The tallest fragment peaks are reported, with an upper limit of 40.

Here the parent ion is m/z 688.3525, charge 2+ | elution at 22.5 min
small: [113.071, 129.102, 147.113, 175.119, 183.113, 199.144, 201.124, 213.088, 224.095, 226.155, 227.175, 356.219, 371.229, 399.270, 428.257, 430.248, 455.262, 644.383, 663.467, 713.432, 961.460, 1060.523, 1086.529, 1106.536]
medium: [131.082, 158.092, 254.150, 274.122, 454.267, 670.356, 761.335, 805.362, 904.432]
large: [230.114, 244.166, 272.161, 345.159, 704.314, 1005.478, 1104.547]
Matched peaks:
a1	131.082
y1-NH3	158.092
y1	175.119
int. VT-H2O	183.113
int. VT	201.124
a2	244.166
b2-H2O	254.150
b2	272.161
b3	371.229
b4-H2O	454.267
y6	704.314
y7	805.362
y8	904.432
y9	1005.478
y10-H2O	1086.529
y10	1104.547
Peptide: (cam)-TLVTVTPQGSC(cam)R (weak, 55%); else none of these (weak, 45%)

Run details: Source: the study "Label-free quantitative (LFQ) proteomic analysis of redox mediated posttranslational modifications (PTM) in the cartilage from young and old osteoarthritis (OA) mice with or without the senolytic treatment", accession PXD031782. This sample is of Mus musculus origin. Conditions of this sample: strain: C57BL/6; material: knee joint cartilage; health: osteoarthritis (anterior cruciate ligament transection). Protease: trypsin. The peptides were measured on Q Exactive HF.